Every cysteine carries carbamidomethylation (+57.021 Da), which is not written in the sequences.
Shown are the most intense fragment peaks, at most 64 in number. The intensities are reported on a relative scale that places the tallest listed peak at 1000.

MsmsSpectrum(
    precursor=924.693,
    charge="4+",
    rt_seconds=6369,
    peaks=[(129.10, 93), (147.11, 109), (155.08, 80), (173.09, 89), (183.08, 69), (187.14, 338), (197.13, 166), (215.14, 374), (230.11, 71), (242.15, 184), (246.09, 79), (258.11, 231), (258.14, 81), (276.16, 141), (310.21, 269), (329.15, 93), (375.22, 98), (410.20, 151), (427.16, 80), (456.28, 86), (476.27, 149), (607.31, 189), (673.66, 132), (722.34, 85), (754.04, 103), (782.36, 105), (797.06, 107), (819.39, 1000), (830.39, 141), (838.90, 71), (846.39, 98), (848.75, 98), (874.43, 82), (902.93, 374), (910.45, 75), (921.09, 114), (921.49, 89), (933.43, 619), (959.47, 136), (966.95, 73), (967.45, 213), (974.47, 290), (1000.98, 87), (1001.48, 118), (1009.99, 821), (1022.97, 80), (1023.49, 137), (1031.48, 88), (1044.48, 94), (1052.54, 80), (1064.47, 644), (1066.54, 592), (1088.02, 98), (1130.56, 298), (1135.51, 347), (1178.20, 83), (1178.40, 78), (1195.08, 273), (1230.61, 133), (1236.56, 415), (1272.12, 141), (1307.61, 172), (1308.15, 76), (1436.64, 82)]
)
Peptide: ITIQSDGDPIDHDRALAEAIQEATAMNPDMTVEK
Certainty: firm
Modifications: none; Elemental formula: C154H251N43O58S2; Calculated monoisotopic mass: 3694.7455 Da; Intensity explained: 81%; Backbone bonds with an ion: 20 of 33; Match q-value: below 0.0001; Protein: Protein 4.1 homolog isoform X1 (LOC113494423, A0A7E5VJS5); Location: 2977-3010; Taxon: Trichoplusia ni; Measured neutral mass: 3694.743 Da
Assignments: y1-18 = 129.10, y1 = 147.11, int. AT-18 = 155.08, int. AT = 173.09, a2 = 187.14, b2-18 = 197.13, b2 = 215.14, int. QE-28 = 230.11, int. IQ = 242.15, int. MN = 246.09, int. QE = 258.11, y2-18 = 258.14, y2 = 276.16, b3-18 = 310.21, int. QEA = 329.15, y3 = 375.22, y7(2+) = 410.20, b4 = 456.28, y4 = 476.27, y5 = 607.31, b19(3+) = 673.66, y6 = 722.34, b21(3+) = 754.04, b22(3+) = 797.06, y7 = 819.39, b8 = 830.39, b16(2+) = 874.43, y8 = 933.43, b18(2+) = 974.47, b19-18(2+) = 1000.98, b19-17(2+) = 1001.48, b19(2+) = 1009.99, y19-17(2+) = 1022.97, y9 = 1064.47, b20(2+) = 1066.54, b21(2+) = 1130.56, y10 = 1135.51, b22(2+) = 1195.08, b23(2+) = 1230.61, y11 = 1236.56, b24-18(2+) = 1272.12, y12 = 1307.61, y13 = 1436.64

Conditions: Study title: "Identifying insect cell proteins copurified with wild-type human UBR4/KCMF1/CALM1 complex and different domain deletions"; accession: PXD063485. The sample was obtained from Trichoplusia ni. The sample: strain: High Five cells; material: purified recombinant human UBR4/KCMF1/CALM1 complex with copurified insect proteins; extract: HisTrap affinity and size-exclusion purification. Proteolysis was carried out with trypsin. Mass spectrometer: Orbitrap Exploris 480. Fragmentation method: HCD.